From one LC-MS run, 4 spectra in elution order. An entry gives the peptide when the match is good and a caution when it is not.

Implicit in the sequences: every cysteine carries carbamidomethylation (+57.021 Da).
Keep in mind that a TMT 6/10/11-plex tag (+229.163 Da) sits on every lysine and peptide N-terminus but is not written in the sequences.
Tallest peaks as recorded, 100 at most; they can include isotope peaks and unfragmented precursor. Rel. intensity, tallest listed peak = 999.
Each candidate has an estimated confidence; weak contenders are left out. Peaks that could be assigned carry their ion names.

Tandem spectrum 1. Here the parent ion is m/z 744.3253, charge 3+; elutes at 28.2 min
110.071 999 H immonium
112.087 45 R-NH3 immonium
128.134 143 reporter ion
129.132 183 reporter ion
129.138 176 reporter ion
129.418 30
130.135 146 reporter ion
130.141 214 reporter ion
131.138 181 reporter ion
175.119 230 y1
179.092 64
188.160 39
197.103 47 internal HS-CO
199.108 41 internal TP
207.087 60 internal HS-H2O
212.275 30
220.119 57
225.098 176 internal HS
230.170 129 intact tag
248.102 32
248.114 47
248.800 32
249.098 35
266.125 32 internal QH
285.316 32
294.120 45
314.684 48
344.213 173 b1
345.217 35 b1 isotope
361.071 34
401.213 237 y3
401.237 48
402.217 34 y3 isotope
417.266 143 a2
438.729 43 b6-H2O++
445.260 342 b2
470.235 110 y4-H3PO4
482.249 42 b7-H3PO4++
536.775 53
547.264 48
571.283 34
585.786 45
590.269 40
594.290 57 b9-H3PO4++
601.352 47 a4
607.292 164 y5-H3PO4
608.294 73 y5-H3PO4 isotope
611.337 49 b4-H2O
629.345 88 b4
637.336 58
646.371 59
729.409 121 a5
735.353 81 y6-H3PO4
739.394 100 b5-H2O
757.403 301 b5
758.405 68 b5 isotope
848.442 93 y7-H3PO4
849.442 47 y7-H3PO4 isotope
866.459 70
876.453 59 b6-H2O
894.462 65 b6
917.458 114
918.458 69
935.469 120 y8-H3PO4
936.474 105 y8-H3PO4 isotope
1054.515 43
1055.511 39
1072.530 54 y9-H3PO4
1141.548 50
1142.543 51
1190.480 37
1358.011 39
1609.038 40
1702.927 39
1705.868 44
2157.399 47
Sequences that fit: {"NTPSQHS(+79.97)HSIQHS(+79.97)PER": "98%"}
PTMs: phosphorylation on S7 and phosphorylation on S13 | Theoretical neutral mass: 2229.9521 Da | Matched intensity: 78% | Cleavages seen: 7 of 15 | Order taken from the database: P3-S4, S7-S13, P14-E15

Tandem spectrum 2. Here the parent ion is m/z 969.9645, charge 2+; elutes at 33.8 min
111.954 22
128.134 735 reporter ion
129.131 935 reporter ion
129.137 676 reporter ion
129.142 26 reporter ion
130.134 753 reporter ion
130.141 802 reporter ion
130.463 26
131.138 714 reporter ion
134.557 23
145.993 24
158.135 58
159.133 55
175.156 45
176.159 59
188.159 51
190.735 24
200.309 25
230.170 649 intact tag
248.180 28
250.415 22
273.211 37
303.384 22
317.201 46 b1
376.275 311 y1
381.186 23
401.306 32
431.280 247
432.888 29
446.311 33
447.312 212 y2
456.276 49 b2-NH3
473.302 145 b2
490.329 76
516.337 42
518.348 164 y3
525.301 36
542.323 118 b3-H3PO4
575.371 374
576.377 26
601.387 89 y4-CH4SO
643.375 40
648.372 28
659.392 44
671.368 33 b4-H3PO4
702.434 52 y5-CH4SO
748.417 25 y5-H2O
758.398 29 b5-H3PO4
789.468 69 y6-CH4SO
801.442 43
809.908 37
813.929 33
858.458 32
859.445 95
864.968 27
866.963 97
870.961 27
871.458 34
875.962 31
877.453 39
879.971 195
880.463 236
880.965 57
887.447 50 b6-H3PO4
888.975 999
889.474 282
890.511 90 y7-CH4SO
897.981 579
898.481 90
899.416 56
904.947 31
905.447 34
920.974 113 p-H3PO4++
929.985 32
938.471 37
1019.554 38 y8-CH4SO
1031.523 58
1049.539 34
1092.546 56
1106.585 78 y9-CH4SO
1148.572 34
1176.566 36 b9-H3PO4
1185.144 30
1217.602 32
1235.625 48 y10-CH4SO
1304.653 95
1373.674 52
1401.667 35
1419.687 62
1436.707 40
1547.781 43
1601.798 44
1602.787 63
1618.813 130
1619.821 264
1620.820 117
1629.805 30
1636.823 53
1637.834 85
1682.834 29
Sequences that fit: {"SRS(+79.97)ESETSTM(+15.99)AAK": "45%", "SRSES(+79.97)ETSTM(+15.99)AAK": "25%", "SRSESETS(+79.97)TM(+15.99)AAK": "10%", "SRSESETST(+79.97)M(+15.99)AAK": "10%"}
The site of the modification is ambiguous.

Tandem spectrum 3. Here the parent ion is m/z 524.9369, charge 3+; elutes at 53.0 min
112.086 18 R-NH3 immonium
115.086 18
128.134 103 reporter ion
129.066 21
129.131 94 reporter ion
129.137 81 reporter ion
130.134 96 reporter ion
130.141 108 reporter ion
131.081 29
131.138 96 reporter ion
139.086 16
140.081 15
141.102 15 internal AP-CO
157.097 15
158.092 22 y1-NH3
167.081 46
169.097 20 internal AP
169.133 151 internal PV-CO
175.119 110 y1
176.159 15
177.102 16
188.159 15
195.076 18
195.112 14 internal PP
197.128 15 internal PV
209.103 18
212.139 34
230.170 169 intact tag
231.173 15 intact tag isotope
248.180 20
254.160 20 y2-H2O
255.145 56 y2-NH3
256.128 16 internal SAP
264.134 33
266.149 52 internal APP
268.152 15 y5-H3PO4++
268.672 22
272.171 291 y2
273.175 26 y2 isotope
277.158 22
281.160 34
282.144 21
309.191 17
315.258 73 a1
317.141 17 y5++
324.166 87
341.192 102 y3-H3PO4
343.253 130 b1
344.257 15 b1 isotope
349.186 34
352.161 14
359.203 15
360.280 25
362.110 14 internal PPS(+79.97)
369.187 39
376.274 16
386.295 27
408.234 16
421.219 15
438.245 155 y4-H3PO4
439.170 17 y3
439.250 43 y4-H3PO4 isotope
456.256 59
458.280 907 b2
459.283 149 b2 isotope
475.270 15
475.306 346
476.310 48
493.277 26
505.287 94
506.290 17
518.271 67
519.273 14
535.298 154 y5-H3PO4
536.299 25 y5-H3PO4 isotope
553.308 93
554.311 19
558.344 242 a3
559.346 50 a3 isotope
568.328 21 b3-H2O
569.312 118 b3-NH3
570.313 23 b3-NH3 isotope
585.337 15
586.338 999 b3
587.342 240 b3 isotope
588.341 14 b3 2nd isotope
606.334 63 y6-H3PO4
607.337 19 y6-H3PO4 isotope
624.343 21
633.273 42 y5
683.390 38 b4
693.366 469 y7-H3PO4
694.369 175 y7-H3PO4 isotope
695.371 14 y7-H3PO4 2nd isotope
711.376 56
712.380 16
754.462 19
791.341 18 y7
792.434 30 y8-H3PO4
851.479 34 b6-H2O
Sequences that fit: {"LDQPVSAPPS(+79.97)PR": "99%"}
PTMs: phosphorylation on S10 | Theoretical neutral mass: 1571.7912 Da | Matched intensity: 78% | Cleavages seen: 9 of 11 | Order taken from the database: S6-A7

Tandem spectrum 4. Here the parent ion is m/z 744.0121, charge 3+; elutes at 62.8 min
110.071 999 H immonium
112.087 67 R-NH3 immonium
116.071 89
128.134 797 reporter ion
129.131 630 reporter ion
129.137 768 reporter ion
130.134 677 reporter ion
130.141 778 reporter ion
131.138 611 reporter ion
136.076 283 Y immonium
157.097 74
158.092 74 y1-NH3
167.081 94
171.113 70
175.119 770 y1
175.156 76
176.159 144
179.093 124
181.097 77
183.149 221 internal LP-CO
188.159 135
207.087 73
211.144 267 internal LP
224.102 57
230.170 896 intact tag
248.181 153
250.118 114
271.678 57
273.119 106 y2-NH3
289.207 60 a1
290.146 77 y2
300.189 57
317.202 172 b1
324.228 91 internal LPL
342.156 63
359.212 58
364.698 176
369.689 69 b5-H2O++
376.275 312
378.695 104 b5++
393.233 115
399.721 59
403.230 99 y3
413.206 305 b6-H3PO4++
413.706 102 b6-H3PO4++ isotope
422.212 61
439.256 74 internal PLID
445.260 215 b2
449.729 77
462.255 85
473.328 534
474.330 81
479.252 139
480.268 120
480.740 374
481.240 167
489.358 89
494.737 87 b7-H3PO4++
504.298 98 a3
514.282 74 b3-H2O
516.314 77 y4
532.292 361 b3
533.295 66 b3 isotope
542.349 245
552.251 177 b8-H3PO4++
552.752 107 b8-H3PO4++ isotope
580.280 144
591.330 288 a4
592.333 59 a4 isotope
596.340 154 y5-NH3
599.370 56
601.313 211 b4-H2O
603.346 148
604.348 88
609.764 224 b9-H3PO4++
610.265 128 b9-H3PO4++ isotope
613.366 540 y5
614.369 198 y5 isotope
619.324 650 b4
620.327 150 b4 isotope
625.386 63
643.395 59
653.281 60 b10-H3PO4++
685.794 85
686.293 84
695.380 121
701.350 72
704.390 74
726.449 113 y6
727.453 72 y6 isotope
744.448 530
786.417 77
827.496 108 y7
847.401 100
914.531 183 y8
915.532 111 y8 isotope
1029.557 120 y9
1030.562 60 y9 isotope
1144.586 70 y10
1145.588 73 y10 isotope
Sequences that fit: {"SQSSHS(+79.97)YDDSTLPLIDR": "99%"}
PTMs: phosphorylation on S6 | Theoretical neutral mass: 2229.0154 Da | Matched intensity: 70% | Cleavages seen: 15 of 16 | Order taken from the database: S6-Y7

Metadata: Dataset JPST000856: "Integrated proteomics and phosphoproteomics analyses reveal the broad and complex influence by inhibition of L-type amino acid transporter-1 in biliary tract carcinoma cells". In terms of species, the sample is from Homo sapiens. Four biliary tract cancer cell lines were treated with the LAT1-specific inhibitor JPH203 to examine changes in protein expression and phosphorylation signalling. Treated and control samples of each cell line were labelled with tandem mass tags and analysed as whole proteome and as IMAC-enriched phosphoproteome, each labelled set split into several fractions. Recorded for this sample: strain: KKU-213; material: biliary tract cancer cells; extract: IMAC phosphopeptide enrichment. Protein digestion was performed with trypsin. Instrument: Q Exactive.